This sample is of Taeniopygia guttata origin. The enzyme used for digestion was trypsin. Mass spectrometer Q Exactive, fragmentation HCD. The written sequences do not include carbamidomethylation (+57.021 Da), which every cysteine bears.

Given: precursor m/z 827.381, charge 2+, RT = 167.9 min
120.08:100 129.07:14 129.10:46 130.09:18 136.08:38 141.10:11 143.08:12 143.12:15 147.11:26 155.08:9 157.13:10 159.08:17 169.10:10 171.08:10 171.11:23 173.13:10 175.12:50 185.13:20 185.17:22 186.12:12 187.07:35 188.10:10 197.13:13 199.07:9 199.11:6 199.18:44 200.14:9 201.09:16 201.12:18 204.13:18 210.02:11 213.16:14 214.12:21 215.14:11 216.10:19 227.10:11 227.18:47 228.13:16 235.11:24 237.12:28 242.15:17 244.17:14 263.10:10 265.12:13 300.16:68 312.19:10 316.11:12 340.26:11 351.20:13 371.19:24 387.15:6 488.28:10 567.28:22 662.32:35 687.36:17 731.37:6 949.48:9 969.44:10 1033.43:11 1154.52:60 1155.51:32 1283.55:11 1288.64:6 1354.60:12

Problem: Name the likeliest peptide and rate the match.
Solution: {"DALAEPEMMVTDFGK": "firm"}

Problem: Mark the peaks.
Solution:
F immonium	120.08
b3	300.16
y10	1154.52
y1-H2O	129.10
b2	187.07
y1	147.11
b4	371.19
y5	567.28
y1-NH3	130.09
y2	204.13
a2	159.08
y3	351.20
y2-H2O	186.12
y12	1354.60
y11	1283.55

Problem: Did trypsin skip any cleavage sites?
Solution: Missed cleavages: none.

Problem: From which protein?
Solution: E1 ubiquitin-activating enzyme (UBA1, A0A674H8E1), residues 214 to 228.